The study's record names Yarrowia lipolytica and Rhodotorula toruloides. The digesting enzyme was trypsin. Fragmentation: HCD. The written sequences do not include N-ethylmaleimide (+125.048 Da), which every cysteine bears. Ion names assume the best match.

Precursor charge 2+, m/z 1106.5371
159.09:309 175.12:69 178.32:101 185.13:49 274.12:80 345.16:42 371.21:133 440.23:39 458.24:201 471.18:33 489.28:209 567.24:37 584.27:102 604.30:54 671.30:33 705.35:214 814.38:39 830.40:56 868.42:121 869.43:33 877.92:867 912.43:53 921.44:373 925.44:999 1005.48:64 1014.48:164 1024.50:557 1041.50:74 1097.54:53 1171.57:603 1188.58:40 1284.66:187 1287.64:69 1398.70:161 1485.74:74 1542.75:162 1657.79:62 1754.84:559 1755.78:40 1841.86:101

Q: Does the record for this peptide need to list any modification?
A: No.

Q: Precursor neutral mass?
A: 2211.060 Da, which is the difference m/z − 1.00728 multiplied by 2.

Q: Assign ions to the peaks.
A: 175.12 y1 +R | 489.28 y4 +SQV | 604.30 y5 +D | 705.35 y6 +T | 868.42 y7 +Y | 925.44 y8 +G | 1024.50 y9 +V | 1171.57 y10 +F | 1284.66 y11 +L | 1398.70 y12 +N | 1485.74 y13 +S | 1542.75 y14 +G | 1657.79 y15 +D | 1754.84 y16 +P | 877.92 y16²⁺ | 1841.86 y17 +S | 921.44 y17²⁺ | 1014.48 y18²⁺ +W | 185.13 b2 +LA | 371.21 b3 +W | 458.24 b4 +S | 814.38 b8 | 1041.50 b10 +NL | 1287.64 b12 +FV | 912.43 y17-H2O²⁺ | 1005.48 y18-H2O²⁺ | 440.23 b4-H2O | 1097.54 parent-H2O²⁺ | 274.12 internal-WS | 345.16 internal-AWS | 471.18 internal-PDGSN | 584.27 internal-PDGSNL | 159.09 imm. W

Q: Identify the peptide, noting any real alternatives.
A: LAWSPDGSNLFVGYTDSQVR [0.99]

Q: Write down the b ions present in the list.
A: b2, b3, b4, b8, b10 and b12.

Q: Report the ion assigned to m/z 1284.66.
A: m/z 1284.66 is y11: the last 11 residues (LFVGYTDSQVR), charge 1+.